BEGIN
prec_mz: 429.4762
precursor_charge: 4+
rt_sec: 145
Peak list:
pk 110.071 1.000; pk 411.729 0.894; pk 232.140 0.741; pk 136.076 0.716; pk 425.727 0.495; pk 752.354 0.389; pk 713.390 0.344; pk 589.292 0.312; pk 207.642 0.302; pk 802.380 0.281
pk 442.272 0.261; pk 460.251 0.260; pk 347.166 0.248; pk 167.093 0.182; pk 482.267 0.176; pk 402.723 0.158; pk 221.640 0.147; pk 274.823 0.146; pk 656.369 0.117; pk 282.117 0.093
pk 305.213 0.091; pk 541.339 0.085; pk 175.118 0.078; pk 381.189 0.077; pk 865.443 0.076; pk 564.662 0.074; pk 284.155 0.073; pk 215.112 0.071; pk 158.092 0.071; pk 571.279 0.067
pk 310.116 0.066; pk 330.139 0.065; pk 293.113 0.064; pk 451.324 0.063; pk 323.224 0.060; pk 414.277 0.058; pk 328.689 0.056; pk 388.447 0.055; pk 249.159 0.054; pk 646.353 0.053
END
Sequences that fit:
1. [+304.2071]-HVDGHLYELDGR, high, 99%
Modified residues: a TMTpro tag on the N-terminus | Formula: C69[13C]7H116N20[15N]2O23 | Precursor mass error: -0.1 ppm | Intensity explained: 71% | Bonds covered: 11 of 11 | Source protein: Ubiquitin carboxyl-terminal hydrolase isozyme L3 (UCHL3, P15374) | Residues: 175-186 | Species: Homo sapiens | Measured neutral mass: 1713.876 Da | Order not fixed by the main ion series: none
Peaks accounted for: {"110.071": "imm. H", "136.076": "imm. Y", "158.092": "y1-NH3", "175.118": "y1", "215.112": "y2-NH3", "221.640": "b1 2+", "232.140": "y2", "284.155": "b5 3+", "293.113": "internal-YE", "305.213": "intact tag", "310.116": "internal-DGH", "328.689": "b3 2+", "330.139": "y3-NH3", "347.166": "y3", "414.277": "a1", "425.727": "b5 2+", "442.272": "b1", "460.251": "y4", "482.267": "b6 2+", "541.339": "b2", "571.279": "y5-H2O", "589.292": "y5", "656.369": "b3", "713.390": "b4", "752.354": "y6", "865.443": "y7"}

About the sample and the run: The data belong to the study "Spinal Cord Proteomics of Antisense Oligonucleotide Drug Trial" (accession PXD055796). Source species: Homo sapiens. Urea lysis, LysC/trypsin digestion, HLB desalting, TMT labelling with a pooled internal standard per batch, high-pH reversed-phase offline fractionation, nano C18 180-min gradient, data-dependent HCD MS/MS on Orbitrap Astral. Sample conditions: run type: fraction series; material: spinal cord tissue; extract: high-pH reversed-phase peptide fraction; fraction: 49. Peptides were produced with trypsin as the protease. Mass spectrometer: Orbitrap Astral. Fragmentation method: HCD.